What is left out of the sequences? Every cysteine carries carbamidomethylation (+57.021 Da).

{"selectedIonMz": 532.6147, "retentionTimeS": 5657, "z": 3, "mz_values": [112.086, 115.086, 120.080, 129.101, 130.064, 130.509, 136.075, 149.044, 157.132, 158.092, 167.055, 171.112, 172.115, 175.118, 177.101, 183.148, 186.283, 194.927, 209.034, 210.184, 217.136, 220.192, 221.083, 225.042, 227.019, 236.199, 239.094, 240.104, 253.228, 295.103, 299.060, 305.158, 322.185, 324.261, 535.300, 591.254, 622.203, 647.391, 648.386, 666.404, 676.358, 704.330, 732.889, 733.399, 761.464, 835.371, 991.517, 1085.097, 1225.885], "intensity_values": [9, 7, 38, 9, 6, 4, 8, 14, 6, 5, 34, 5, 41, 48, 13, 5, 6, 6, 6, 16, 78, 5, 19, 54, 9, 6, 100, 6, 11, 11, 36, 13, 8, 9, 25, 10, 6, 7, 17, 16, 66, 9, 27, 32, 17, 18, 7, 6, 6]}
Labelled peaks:
175.118  y1 +R
322.185  y2 +F
535.300  y4 +NV
648.386  y5 +L
761.464  y6 +L
991.517  y8 +DD
676.358  y11 2+ +GFR
732.889  y12 2+ +L
835.371  b7
158.092  y1-NH3
305.158  y2-NH3
217.136  a2
112.086  R-NH3 immonium
120.080  F immonium
Rank 1: MLGFRDDLLNVFR
Conf.: secure
Alternatives: none
PTMs: none | Elemental formula: C72H114N20O19S | Precursor mass error: -4.2 ppm | Backbone bonds with an ion: 8 of 12 | From protein: Putative Phosphatidylinositol alpha-mannosyltransferase (NITMOv2_3525, A0A0K2GH39) | Residues the ladder does not order: G3-R5, N10-V11

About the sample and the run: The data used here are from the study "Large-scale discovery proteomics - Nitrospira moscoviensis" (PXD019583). The sample was prepared from Nitrospira moscoviensis. The sample: run type: fraction series; strain: M-1; genome: NZ_CP011801.1; material: cells; medium: NOB mineral salts medium with nitrite; setting: membrane bioreactor, steady state; extract: soluble protein fraction, high pH reversed-phase fractionated; fraction: high pH fraction 8. Cleavage enzyme: trypsin. These spectra were measured on Q Exactive.